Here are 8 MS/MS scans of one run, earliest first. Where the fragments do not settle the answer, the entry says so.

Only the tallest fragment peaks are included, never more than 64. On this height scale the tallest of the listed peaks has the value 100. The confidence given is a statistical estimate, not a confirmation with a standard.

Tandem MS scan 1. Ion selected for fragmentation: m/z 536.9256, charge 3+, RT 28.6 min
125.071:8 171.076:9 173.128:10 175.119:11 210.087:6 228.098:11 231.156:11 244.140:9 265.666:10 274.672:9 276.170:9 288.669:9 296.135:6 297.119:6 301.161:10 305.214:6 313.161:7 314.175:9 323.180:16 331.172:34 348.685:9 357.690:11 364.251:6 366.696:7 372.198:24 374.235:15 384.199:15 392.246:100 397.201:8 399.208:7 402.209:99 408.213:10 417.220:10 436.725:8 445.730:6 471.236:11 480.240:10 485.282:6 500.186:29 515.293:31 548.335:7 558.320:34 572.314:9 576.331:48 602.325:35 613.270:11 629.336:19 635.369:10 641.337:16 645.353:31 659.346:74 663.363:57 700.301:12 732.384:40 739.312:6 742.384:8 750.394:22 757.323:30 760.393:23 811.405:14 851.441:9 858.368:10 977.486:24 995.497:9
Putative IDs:
#1 [+304.2071]-SPSSSTGSIASS[+79.9663]R isolated at M+1 90%
#2 [+304.2071]-SPSSSTGSIAS[+79.9663]SR isolated at M+1 5%
These differ only in where the modification sits.
Observed mass: 1607.755 Da (M+1 peak)
Interpreted peaks for the leading candidate: 392.246 b1; 402.209 y4-H3PO4; 659.346 y7-H3PO4; 663.363 b4; 576.331 b3; 732.384 b5-H2O; 602.325 y6-H3PO4; 331.172 y3-H3PO4; 558.320 b3-H2O; 515.293 y5-H3PO4; 645.353 b4-H2O; 757.323 y7; 500.186 y4; 977.486 b8-H2O; 760.393 y8-H3PO4; 750.394 b5; 700.301 y6; 175.119 y1; 613.270 y5; 635.369 a4; 858.368 y8; 851.441 b6; 244.140 y2-H3PO4; 995.497 b8; 548.335 a3; 364.251 a1; 739.312 y7-H2O; 305.214 whole tag

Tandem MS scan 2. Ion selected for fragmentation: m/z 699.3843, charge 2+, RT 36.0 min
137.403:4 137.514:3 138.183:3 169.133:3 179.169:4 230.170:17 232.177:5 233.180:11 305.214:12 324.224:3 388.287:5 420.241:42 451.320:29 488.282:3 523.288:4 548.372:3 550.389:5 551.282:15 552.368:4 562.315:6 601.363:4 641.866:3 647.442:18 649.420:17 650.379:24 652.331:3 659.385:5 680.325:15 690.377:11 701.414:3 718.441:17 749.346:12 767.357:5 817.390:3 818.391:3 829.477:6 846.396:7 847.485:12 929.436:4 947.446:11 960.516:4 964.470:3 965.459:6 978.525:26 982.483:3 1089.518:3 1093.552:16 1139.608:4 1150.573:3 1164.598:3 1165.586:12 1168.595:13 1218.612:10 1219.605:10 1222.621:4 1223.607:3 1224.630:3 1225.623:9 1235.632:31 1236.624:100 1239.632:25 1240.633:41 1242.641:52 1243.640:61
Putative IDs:
#1 [+304.2071]-DMES[-18.0106]PTK[+304.2071] 90%
Observed mass: 1396.754 Da
Interpreted peaks: 420.241 b1; 451.320 y1; 978.525 y6; 649.420 y3; 718.441 y4; 680.325 b3; 551.282 b2; 305.214 whole tag; 749.346 b4; 847.485 y5; 690.377 precursor-H2O++; 947.446 b6; 846.396 b5; 829.477 y5-H2O; 523.288 a2; 552.368 y2; 960.516 y6-H2O; 929.436 b6-H2O; 652.331 a3; 701.414 y4-NH3

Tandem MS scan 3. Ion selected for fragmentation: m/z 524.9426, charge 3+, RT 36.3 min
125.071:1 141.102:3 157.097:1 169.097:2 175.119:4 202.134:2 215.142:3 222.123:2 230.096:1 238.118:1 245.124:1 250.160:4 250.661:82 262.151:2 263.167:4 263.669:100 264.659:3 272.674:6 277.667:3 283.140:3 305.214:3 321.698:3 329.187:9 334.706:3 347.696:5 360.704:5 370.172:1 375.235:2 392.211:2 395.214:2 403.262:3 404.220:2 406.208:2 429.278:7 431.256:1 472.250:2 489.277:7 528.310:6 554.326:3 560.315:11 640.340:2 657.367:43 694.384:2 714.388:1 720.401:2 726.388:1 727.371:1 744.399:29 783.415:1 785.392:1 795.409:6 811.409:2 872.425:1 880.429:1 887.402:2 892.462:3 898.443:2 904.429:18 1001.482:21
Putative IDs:
#1 [+304.2071]-TS[-18.0106]PPC[+57.0215]SPANLSR 65%
#2 [+304.2071]-T[-18.0106]SPPC[+57.0215]SPANLSR 25%
These differ only in where the modification sits.
Observed mass: 1571.806 Da
Interpreted peaks for the leading candidate: 657.367 y6; 744.399 y7; 1001.482 y9; 904.429 y8; 560.315 y5; 329.187 y6++; 489.277 y4; 175.119 y1; 283.140 PAN internal; 305.214 whole tag; 554.326 b3-H2O; 640.340 y6-NH3; 262.151 y2; 811.409 b5-H2O; 898.443 b6-H2O; 472.250 y4-NH3; 375.235 y3; 887.402 y8-NH3; 727.371 y7-NH3; 726.388 y7-H2O; 245.124 y2-NH3; 370.172 SPAN internal

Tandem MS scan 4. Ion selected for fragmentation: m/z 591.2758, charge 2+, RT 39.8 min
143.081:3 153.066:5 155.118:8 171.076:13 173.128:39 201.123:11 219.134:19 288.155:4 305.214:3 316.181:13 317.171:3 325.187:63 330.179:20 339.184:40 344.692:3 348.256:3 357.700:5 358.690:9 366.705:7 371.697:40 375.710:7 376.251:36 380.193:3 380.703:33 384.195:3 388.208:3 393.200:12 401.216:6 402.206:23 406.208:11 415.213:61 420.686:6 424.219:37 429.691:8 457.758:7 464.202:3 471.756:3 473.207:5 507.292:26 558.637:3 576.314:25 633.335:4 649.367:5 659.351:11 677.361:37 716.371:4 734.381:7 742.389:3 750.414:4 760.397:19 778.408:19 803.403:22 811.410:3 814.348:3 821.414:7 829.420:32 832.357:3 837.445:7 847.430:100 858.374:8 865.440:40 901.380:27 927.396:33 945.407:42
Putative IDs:
#1 [+304.2071]-AMS[+79.9663]TTSIS 85%
#2 [+304.2071]-AMST[+79.9663]TSIS 15%
These differ only in where the modification sits.
Observed mass: 1180.537 Da
Interpreted peaks for the leading candidate: 945.407 b6-H2O; 865.440 b6-H3PO4; 677.361 b4-H3PO4; 376.251 b1; 507.292 b2; 576.314 b3-H3PO4; 219.134 y2; 778.408 b5-H3PO4; 201.123 y2-H2O; 858.374 b5-H2O; 288.155 y3-H2O; 305.214 whole tag; 348.256 a1

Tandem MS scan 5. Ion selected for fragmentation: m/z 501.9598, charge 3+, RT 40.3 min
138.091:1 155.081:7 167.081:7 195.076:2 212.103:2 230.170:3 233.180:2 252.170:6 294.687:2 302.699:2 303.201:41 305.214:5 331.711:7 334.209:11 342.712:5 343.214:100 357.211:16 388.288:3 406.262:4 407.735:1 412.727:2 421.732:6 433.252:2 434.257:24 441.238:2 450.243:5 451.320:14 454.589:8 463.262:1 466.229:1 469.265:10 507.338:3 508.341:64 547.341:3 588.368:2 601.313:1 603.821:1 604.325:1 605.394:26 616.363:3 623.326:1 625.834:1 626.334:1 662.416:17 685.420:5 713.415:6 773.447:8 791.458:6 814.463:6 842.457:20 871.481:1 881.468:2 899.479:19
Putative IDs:
#1 [+304.2071]-ELS[-18.0106]PEGPGK[+304.2071] 90%
Observed mass: 1502.858 Da
Interpreted peaks: 508.341 y2; 303.201 y3++; 605.394 y3; 434.257 b1; 842.457 b5; 899.479 b6; 662.416 y4; 451.320 y1; 773.447 y5-H2O; 331.711 y4++; 155.081 GP internal; 167.081 S[-18.0106]P internal; 713.415 b4; 791.458 y5; 814.463 a5; 305.214 whole tag; 685.420 a4; 406.262 a1; 547.341 b2; 616.363 b3; 881.468 b6-H2O; 212.103 GPG internal; 294.687 y3-NH3++; 588.368 a3; 871.481 y6-NH3

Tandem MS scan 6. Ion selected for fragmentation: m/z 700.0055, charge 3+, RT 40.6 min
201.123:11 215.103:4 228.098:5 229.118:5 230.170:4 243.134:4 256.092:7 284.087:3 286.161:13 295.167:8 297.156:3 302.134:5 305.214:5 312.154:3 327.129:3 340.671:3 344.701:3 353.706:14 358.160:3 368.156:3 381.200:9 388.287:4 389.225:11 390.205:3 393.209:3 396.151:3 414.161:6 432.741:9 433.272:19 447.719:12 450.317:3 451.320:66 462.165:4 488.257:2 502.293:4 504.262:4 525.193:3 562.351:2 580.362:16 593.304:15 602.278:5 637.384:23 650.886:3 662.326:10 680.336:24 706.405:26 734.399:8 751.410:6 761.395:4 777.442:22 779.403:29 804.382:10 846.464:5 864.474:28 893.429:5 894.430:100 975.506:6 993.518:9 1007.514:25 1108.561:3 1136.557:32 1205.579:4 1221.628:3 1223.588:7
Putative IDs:
#1 [+304.2071]-QC[+57.0215]SVDLESAS[+79.9663]GEK[+304.2071] 99%
Observed mass: 2096.995 Da
Interpreted peaks: 894.430 b5; 451.320 y1; 1136.557 b7; 779.403 b4; 864.474 y6-H3PO4; 706.405 y4-H3PO4; 1007.514 b6; 680.336 b3; 637.384 y3; 777.442 y5-H3PO4; 433.272 b1; 580.362 y2; 593.304 b2; 353.706 y4-H3PO4++; 201.123 DL-CO internal; 389.225 y5-H3PO4++; 804.382 y4; 662.326 b3-H2O; 993.518 y7-H3PO4; 432.741 y6-H3PO4++; 1223.588 b8; 751.410 a4; 302.134 SVD internal; 305.214 whole tag; 229.118 DL internal; 761.395 b4-H2O; 1205.579 b8-H2O; 462.165 C[+57.0215]SVD internal; 243.134 LE internal; 215.103 VD internal; 1108.561 a7; 358.160 DLE internal; 1221.628 y9-H3PO4; 562.351 y2-H2O

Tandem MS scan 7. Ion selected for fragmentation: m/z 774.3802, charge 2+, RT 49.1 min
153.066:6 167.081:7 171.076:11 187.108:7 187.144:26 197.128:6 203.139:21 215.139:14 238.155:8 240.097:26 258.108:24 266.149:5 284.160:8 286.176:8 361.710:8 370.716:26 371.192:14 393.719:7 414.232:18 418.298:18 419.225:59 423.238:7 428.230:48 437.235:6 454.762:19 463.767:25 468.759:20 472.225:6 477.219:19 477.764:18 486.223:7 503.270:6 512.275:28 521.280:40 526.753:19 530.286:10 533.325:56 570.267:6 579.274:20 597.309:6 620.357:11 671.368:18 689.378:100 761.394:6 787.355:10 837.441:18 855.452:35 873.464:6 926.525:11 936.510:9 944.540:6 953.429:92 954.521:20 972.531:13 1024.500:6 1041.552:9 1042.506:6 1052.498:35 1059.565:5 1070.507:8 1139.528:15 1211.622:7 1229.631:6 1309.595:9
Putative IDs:
#1 [+304.2071]-LDSS[+79.9663]PSVSSTLA 99%
Observed mass: 1546.746 Da
Interpreted peaks: 689.378 b4-H3PO4; 953.429 b6-H2O; 533.325 b2; 1052.498 b7-H2O; 203.139 y2; 418.298 b1; 1139.528 b8-H2O; 371.192 PSVS internal; 972.531 b7-H3PO4; 620.357 b3; 787.355 b4; 1070.507 b7; 284.160 PSV internal; 286.176 y3-H2O; 873.464 b6-H3PO4; 1042.506 a7; 266.149 PSV-H2O internal; 1059.565 b8-H3PO4

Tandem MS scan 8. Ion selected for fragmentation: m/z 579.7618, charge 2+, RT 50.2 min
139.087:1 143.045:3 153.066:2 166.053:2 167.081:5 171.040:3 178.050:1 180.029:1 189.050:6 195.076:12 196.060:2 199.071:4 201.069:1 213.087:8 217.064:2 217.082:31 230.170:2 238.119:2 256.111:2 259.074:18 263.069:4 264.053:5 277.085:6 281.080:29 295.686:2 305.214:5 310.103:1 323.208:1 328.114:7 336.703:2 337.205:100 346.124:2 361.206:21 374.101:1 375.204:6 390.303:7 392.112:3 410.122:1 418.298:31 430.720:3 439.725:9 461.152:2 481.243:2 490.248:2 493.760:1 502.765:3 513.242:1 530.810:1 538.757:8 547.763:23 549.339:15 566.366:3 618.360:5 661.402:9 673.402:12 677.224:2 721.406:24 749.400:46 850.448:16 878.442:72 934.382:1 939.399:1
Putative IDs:
#1 [+304.2071]-LMS[-18.0106]MEM[+15.9949]D 90%
Observed mass: 1157.509 Da
Interpreted peaks: 878.442 b5; 749.400 b4; 217.082 y2-CH4SO; 418.298 b1; 281.080 y2; 721.406 a4; 547.763 precursor-CH4SO++; 850.448 a5; 549.339 b2; 390.303 a1; 305.214 whole tag; 618.360 b3; 263.069 y2-H2O; 392.112 y3-H2O; 461.152 MS[-18.0106]ME internal; 346.124 y3-CH4SO; 677.224 y6-CH4SO; 410.122 y3

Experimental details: Species of origin: Homo sapiens. SDS lysis, reduction/alkylation, methanol/chloroform precipitation, Lys-C/trypsin digestion, Fe-NTA phosphopeptide enrichment, TMTpro 18plex labelling, high-pH reversed-phase fractionation into 24 fractions, LC-MS/MS on Orbitrap Ascend. The sample: run type: fraction series; extract: Fe-NTA phosphopeptide enrichment; fraction: 11. Proteins were cut into peptides with trypsin. Instrument used: Orbitrap Ascend. Fragmentation used: HCD.